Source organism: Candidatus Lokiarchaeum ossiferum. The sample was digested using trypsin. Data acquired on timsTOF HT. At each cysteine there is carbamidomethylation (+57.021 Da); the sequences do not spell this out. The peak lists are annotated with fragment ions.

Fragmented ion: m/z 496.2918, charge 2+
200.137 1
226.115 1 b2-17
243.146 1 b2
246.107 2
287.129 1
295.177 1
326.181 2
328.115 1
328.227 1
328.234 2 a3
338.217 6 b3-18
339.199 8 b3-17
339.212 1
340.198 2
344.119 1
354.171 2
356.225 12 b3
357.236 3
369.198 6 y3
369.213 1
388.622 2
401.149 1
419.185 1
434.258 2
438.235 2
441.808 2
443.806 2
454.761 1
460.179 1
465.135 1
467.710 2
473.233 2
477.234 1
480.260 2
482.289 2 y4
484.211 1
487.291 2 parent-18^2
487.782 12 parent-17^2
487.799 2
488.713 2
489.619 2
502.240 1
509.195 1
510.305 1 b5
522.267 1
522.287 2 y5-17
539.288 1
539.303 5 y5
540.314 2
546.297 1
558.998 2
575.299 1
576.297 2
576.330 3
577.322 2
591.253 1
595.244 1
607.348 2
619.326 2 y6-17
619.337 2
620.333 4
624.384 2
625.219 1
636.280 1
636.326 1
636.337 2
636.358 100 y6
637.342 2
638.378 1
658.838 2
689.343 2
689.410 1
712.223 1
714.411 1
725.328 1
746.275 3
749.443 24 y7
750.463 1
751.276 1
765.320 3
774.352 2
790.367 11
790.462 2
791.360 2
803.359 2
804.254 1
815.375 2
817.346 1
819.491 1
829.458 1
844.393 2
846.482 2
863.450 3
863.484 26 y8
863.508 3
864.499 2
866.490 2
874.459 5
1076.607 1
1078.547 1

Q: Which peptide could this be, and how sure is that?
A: KNIPGIGHR, 0.99